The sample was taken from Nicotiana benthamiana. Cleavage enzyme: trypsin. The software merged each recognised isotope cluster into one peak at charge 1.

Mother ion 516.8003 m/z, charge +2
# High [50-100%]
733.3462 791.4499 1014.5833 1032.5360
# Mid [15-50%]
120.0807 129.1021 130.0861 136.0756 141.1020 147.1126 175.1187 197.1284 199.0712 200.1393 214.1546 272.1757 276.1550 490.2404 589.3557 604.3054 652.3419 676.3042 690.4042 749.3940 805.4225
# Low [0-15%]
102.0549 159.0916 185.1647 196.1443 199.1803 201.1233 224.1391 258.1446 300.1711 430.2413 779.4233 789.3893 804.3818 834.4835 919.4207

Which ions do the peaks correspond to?
147.11 -> y1 +K | 276.16 -> y2 +E | 589.36 -> y5 +SLI | 690.40 -> y6 +T | 791.45 -> y7 +T | 129.10 -> y1-H2O | 130.09 -> y1-NH3 | 258.14 -> y2-H2O | 224.14 -> b2-H2O | 214.15 -> a2 | 102.05 -> E immonium

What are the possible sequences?
QLTTSLIEK - 99%

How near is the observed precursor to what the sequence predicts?
The error is -0.2 ppm, given a calculated m/z of 516.8004.

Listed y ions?
y1, y2, y5, y6 and y7.